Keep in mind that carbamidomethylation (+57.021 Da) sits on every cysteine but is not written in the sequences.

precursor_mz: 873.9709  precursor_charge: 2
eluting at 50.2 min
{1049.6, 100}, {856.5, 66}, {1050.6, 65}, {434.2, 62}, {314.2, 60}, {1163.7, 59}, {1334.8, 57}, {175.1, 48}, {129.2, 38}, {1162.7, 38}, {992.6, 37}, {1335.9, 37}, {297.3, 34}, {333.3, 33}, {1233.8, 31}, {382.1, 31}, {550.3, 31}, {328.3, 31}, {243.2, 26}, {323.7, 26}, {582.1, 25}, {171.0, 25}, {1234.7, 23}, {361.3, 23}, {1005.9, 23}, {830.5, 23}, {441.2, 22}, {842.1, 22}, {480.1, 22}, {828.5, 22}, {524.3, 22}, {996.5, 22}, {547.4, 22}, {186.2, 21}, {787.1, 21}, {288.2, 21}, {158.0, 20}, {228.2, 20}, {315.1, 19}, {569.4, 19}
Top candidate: ANQVTALGGTVTATTSVR
Reliability: 0.99
Next best: -
PTMs: none | Formula: C72H127N23O27 | Matched intensity: 46% | Bonds covered: 9 of 17 | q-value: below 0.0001 | From protein: DUF3000 domain-containing protein (MSMEG_2779, A0QW22) | Residues: 119-136 | Organism: Mycolicibacterium smegmatis | Measured neutral mass: 1745.927 Da
Peak annotations:
y1	175.1
y3	361.3
y10	992.6
y11	1049.6
y12	1162.7
y12++	582.1
y13	1233.8
y14	1334.8
b2	186.2
b3	314.2
b3-NH3	297.3
a2 or y1-NH3	158.0
y11 iso1	1050.6
y13 iso1	1234.7
y14 iso1	1335.9

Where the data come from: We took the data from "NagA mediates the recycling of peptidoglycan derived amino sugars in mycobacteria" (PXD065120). organism=Mycolicibacterium smegmatis. Proteolysis: trypsin. MS used: Orbitrap Fusion. Low-resolution MS/MS; allow 0.5 m/z on fragment masses.